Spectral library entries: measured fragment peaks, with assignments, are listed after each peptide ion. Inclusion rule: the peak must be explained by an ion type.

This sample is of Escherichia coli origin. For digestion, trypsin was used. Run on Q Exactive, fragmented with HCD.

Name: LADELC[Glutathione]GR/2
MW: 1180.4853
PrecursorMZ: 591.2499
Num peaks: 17
84.045 13 E-H2O immonium
86.097 100 L/I immonium
88.039 4 D immonium
102.055 7 E immonium
112.087 3 R-NH3 immonium
157.133 41 a2
158.092 4 y1-NH3
175.119 13 y1
185.128 17 b2
232.140 7 y2
300.155 8 b3
316.112 4 internal ADE
640.215 5 y3
753.300 10 y4
882.341 4 y5
997.370 9 y6
1068.411 5 y7
P(correct): 0.90

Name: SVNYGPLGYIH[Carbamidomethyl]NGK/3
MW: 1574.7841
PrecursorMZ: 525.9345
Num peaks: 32
110.071 31 H immonium
127.086 13 internal GP-CO
129.102 22 y1-H2O
130.086 13 y1-NH3
136.075 35 Y immonium
147.113 13 y1
155.081 17 internal GP
159.113 100 a2
169.097 6 b2-H2O
183.149 13 internal PL-CO
187.107 19 b2
204.134 7 y2
211.144 4 internal PL
250.118 19 internal NY-CO
268.165 5 internal GPL
278.113 10 internal NY
301.152 7 b3
308.171 5 internal IH[Carbamidomethyl]
309.130 5 internal H[Carbamidomethyl]N
318.177 7 y3
394.702 5 y6^2
471.245 5 y8-NH3^2
512.256 18 y4
528.287 10 y9^2
556.795 7 y10^2
625.342 8 y5
788.400 6 b8
828.401 5 y7-NH3
845.424 28 y7
958.504 9 y8
1055.562 4 y9
1112.575 6 y10
P(correct): 0.90